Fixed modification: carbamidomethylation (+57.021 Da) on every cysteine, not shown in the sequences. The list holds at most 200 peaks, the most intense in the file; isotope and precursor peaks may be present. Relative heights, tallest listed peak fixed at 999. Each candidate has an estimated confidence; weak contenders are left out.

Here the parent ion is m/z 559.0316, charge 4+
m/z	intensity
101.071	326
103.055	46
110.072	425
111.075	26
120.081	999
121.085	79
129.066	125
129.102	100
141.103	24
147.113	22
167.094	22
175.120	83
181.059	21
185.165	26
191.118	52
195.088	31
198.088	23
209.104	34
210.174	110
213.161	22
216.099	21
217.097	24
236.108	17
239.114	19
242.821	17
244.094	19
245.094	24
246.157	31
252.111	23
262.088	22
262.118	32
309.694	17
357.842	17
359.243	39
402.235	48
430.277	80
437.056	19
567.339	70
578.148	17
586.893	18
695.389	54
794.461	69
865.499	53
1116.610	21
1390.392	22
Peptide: GAFNM[Oxidation]THGATLGGHAVQHAIAR
Chance of being right: 0.90
Other candidates: none close
Calculated mass: 2232.0971 Da | Precursor error: +0.1 ppm | Intensity explained: 79% | Protein match: Acetyl-CoA C-acyltransferase (H16_A1528, Q0KBG1) | Precursor neutral mass: 2232.097 Da | Order not fixed by the main ion series: G1-A2, F3-L11, G12-H14
Explained peaks: 120.081 [Imm-F]; 110.072 [Imm-H]; 101.071 [a(2)]; 129.066 [b(2)]; 175.120 [y(1)]; 430.277 [y(4)]; 121.085 [Imm-F isotope]; 567.339 [y(5)]; 794.461 [y(7)]; 695.389 [y(6)]; 865.499 [y(8)]; 359.243 [y(3)]; 209.104 [internal HA]; 262.118 [internal FN]; 195.088 [internal HG]; 246.157 [y(2)]; 111.075 [Imm-H isotope]; 252.111 [internal GGH]; 262.088 [internal NM[Oxidation]]; 167.094 [internal HG-CO]; 1116.610 [y(11)]; 239.114 [internal TH]

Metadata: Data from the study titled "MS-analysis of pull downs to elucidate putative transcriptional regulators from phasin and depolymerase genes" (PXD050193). Sample organism: Cupriavidus necator H16. Conditions of this sample: strain: Re2058/pCB113 (derived from H16); material: promoter pull-down eluate from crude protein extract; medium: mineral salts medium with canola oil and urea; treatment: promoter DNA pull-down. The enzyme used for digestion was trypsin. Acquisition was done on Q Exactive HF. Note that fragments of known charge are reported as if singly charged.